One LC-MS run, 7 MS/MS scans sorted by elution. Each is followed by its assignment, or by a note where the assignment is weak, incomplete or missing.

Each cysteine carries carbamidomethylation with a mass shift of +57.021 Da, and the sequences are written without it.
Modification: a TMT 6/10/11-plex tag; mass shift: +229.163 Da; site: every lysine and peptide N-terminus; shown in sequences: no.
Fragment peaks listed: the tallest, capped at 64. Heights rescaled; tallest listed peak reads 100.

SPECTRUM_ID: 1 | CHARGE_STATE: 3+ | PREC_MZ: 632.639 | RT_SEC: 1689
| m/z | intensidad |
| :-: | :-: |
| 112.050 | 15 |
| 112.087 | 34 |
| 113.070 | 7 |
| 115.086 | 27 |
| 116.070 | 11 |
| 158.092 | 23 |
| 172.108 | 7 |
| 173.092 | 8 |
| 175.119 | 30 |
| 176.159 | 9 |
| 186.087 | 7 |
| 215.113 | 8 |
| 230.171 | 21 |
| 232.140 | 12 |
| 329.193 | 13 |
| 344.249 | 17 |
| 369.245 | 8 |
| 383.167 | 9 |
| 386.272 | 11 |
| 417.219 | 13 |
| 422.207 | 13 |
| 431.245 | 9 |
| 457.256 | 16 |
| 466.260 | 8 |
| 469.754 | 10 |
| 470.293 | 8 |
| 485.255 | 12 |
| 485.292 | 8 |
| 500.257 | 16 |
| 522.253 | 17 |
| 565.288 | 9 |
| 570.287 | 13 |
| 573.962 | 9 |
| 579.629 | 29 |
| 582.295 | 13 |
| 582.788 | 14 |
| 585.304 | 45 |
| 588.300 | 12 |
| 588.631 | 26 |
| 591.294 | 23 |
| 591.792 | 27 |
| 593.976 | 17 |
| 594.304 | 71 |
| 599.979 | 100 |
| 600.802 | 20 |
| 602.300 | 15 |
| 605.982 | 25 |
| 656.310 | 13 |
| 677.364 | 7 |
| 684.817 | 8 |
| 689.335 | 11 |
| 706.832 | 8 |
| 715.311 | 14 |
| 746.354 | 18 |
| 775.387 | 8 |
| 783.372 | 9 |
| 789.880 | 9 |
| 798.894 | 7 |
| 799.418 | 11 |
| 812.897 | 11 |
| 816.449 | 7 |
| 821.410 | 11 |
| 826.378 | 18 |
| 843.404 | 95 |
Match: RTS[+79.9663]NERPGSGQGQGR (prob. 80%); alternatively RT[+79.9663]SNERPGSGQGQGR (prob. 20%)
Precursor neutral mass: 1894.895 Da
Annotated peaks, assuming the first: 175.12: y1; 232.14: y2; 417.22: y4; 602.30: y6; 689.34: y7; 746.35: y8; 843.40: y9; 422.21: y9++; 500.26: y10++; 386.27: b1; 158.09: y1-NH3; 215.11: y2-NH3; 826.38: y9-NH3; 656.31: y13-H3PO4++; 706.83: y14-H3PO4++; 470.29: b2-NH3; 799.42: b5-H3PO4; 599.98: precursor-H3PO4+++; 112.09: immonium R-NH3; 230.17: cleaved tag

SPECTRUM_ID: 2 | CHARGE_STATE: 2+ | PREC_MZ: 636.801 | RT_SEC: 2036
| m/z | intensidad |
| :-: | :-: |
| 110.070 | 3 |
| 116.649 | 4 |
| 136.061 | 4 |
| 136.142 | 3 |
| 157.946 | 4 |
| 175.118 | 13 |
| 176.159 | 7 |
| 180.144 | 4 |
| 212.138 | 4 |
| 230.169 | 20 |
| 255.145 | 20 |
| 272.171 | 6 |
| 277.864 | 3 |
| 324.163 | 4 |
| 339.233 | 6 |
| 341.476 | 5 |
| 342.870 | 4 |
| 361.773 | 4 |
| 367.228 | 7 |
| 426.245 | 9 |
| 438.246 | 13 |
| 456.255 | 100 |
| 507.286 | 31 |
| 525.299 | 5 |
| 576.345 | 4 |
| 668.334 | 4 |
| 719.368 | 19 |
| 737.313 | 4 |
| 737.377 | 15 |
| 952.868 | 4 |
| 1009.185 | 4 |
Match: HGT[+79.9663]PDPSPR (prob. 95%)
Matched intensity: 72%
Precursor neutral mass: 1271.587 Da
Annotated peaks: 175.12: y1; 272.17: y2; 456.26: y4; 668.33: y6; 367.23: b1; 255.15: y2-NH3; 438.25: y4-H2O; 507.29: b3-H3PO4; 719.37: b5-H3PO4; 339.23: a1; 110.07: immonium H; 230.17: cleaved tag

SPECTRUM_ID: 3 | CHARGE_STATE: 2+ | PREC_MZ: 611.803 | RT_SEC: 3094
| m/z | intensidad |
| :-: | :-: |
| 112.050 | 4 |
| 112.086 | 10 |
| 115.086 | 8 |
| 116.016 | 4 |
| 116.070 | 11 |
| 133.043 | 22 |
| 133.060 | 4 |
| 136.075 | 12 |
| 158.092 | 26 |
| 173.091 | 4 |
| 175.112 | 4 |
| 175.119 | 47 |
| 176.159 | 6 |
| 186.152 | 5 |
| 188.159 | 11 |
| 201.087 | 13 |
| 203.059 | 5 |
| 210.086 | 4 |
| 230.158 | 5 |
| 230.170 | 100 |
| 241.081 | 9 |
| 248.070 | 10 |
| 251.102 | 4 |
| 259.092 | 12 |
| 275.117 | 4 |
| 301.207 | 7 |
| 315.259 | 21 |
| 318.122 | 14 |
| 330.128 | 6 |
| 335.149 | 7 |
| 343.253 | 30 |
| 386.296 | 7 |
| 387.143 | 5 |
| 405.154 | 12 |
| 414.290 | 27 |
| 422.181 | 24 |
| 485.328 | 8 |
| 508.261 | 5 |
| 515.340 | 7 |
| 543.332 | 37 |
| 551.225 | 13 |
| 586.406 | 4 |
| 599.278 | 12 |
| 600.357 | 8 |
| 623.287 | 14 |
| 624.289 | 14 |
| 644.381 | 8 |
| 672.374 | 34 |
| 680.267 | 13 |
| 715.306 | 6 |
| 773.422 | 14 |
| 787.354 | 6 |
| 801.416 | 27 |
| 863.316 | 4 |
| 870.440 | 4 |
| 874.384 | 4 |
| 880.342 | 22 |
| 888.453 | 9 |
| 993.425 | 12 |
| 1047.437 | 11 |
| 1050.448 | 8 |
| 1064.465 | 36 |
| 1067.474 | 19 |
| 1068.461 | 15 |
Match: LAEEESCR (prob. 99%)
Matched intensity: 68%
Precursor neutral mass: 1221.591 Da
Annotated peaks: 175.12: y1; 335.15: y2; 422.18: y3; 551.23: y4; 680.27: y5; 405.15: y6++; 880.34: y7; 343.25: b1; 414.29: b2; 543.33: b3; 672.37: b4; 801.42: b5; 888.45: b6; 158.09: y1-NH3; 318.12: y2-NH3; 863.32: y7-NH3; 870.44: b6-H2O; 315.26: a1; 386.30: a2; 515.34: a3; 644.38: a4; 773.42: a5; 173.09: internal AE-CO; 201.09: internal AE; 241.08: internal EE-H2O; 248.07: internal SC; 259.09: internal EE; 330.13: internal AEE; 112.09: immonium R-NH3; 133.04: immonium C(cam); 230.17: cleaved tag

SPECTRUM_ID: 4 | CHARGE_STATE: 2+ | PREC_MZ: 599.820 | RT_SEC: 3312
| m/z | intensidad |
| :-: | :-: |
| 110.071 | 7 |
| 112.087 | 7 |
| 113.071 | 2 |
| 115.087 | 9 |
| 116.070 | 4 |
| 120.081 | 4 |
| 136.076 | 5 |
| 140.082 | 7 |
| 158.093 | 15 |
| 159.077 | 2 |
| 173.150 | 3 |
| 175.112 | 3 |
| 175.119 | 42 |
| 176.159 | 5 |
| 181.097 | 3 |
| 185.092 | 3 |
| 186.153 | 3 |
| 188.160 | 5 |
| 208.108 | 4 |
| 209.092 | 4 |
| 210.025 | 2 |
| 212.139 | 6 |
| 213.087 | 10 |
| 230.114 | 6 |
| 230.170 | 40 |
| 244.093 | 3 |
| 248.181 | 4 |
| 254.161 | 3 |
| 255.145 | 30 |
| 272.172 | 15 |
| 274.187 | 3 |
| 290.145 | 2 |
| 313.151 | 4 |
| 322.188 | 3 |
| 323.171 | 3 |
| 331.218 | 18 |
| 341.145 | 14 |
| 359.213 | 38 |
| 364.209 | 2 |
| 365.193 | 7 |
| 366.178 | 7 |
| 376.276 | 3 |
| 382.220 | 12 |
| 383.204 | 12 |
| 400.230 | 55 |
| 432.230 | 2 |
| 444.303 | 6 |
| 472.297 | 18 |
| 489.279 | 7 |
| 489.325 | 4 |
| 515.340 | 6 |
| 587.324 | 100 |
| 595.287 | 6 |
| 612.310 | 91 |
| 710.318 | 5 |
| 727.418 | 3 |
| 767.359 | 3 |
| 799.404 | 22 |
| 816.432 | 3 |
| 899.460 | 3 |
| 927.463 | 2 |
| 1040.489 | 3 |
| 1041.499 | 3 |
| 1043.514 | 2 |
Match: ELDPDQPR (prob. 90%)
Matched intensity: 77%
Precursor neutral mass: 1197.625 Da
Annotated peaks: 175.12: y1; 272.17: y2; 400.23: y3; 612.31: y5; 359.21: b1; 472.30: b2; 587.32: b3; 799.40: b5; 927.46: b6; 158.09: y1-NH3; 254.16: y2-H2O; 255.15: y2-NH3; 382.22: y3-H2O; 383.20: y3-NH3; 595.29: y5-NH3; 710.32: y6-NH3; 331.22: a1; 444.30: a2; 185.09: internal DP-CO; 213.09: internal DP; 244.09: internal DQ; 341.15: internal PDQ; 112.09: immonium R-NH3; 230.17: cleaved tag

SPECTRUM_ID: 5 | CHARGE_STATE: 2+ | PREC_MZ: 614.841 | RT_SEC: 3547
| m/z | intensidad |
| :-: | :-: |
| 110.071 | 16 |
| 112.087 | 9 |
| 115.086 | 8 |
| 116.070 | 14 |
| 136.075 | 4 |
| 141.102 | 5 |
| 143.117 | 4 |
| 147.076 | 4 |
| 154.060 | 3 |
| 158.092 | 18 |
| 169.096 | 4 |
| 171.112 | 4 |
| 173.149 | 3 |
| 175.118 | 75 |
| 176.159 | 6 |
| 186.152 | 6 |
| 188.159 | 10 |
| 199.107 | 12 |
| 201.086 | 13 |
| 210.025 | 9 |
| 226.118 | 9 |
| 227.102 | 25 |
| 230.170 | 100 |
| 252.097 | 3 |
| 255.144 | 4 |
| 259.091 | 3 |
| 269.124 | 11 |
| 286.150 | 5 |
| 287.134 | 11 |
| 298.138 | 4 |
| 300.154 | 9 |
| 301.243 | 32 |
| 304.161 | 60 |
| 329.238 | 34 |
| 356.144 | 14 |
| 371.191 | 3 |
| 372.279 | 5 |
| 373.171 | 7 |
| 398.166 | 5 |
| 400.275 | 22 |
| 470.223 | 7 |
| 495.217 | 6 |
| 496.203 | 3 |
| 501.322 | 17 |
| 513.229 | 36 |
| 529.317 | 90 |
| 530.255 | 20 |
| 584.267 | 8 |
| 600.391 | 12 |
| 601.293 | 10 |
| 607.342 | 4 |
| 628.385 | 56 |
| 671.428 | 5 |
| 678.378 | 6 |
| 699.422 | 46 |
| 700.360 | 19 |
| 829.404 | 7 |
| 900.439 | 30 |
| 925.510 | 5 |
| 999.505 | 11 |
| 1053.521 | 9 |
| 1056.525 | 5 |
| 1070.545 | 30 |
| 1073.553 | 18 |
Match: VAEVAPEER (prob. 99%)
Matched intensity: 79%
Precursor neutral mass: 1227.667 Da
Annotated peaks: 175.12: y1; 304.16: y2; 530.26: y4; 601.29: y5; 700.36: y6; 829.40: y7; 900.44: y8; 329.24: b1; 400.28: b2; 529.32: b3; 628.39: b4; 699.42: b5; 925.51: b7; 158.09: y1-NH3; 286.15: y2-H2O; 287.13: y2-NH3; 513.23: y4-NH3; 584.27: y5-NH3; 301.24: a1; 372.28: a2; 501.32: a3; 600.39: a4; 671.43: a5; 141.10: internal AP-CO; 143.12: internal VA-CO; 169.10: internal AP; 171.11: internal VA; 199.11: internal PE-CO; 201.09: internal AE; 227.10: internal PE; 259.09: internal EE; 298.14: internal APE; 300.15: internal AEV; 356.14: internal PEE; 371.19: internal AEVA; 112.09: immonium R-NH3; 230.17: cleaved tag

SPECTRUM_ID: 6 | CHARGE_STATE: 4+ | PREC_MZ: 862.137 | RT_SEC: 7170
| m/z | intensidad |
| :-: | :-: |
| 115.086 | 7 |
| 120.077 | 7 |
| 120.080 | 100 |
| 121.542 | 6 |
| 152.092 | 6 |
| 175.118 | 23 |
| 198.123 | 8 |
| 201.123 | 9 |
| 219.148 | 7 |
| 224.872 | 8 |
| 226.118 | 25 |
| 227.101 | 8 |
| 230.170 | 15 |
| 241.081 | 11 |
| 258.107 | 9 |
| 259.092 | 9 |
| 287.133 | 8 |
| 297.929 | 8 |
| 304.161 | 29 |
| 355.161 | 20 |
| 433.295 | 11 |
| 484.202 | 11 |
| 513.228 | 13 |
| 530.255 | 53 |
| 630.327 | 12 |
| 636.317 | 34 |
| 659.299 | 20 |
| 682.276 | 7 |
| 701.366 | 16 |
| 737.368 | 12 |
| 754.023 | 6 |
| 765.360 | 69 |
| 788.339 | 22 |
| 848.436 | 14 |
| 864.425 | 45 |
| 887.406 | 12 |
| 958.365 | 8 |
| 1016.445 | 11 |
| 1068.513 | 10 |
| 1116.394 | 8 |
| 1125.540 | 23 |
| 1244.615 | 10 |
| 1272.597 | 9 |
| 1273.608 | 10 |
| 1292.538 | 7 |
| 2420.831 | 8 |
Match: YQDEVFGGFVTEPQEESEEEVEEPEER (prob. 99%)
Matched intensity: 81%
Precursor neutral mass: 3444.519 Da
Annotated peaks: 175.12: y1; 304.16: y2; 530.26: y4; 659.30: y5; 788.34: y6; 887.41: y7; 1016.45: y8; 636.32: b3; 765.36: b4; 864.43: b5; 1068.51: b7; 1125.54: b8; 1272.60: b9; 287.13: y2-NH3; 513.23: y4-NH3; 737.37: a4; 1244.62: a9; 198.12: internal PQ-CO; 201.12: internal VT; 226.12: internal PQ; 227.10: internal EP; 241.08: internal EE-H2O; 258.11: internal QE; 259.09: internal EE; 355.16: internal EPQ; 484.20: internal EPQE; 120.08: immonium F; 230.17: cleaved tag; 1273.61: b9 iso1

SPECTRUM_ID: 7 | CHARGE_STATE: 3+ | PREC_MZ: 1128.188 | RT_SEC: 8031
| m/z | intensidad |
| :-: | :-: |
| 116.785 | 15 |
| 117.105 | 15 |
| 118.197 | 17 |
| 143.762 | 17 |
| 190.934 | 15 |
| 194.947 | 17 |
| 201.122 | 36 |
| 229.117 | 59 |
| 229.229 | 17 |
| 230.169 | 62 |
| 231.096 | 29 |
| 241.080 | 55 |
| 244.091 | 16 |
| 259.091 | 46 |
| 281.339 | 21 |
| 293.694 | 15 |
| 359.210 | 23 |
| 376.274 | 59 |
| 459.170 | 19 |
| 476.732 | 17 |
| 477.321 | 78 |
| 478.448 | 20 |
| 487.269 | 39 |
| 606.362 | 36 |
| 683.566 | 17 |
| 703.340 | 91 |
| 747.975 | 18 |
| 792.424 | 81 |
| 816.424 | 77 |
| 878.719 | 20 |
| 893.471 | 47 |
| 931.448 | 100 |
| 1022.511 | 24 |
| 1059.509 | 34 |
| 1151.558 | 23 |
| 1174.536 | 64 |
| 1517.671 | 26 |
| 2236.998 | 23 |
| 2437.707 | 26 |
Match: EQSELDQDLDDVEEVEEEETGEETK (prob. 99%)
Matched intensity: 80%
Precursor neutral mass: 3381.542 Da
Annotated peaks: 376.27: y1; 477.32: y2; 606.36: y3; 792.42: y5; 893.47: y6; 1022.51: y7; 1151.56: y8; 359.21: b1; 487.27: b2; 703.34: b4; 816.42: b5; 931.45: b6; 1059.51: b7; 1174.54: b8; 1517.67: b11; 201.12: internal LD-CO; 229.12: internal LD; 231.10: internal ET; 241.08: internal EE-H2O; 244.09: internal DQ; 259.09: internal EE; 459.17: internal DLDD; 230.17: cleaved tag

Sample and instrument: The sample was obtained from Homo sapiens. Sample details: strain: MIA PaCa-2; material: cells. Enzyme: trypsin. Mass spectrometer: Q Exactive.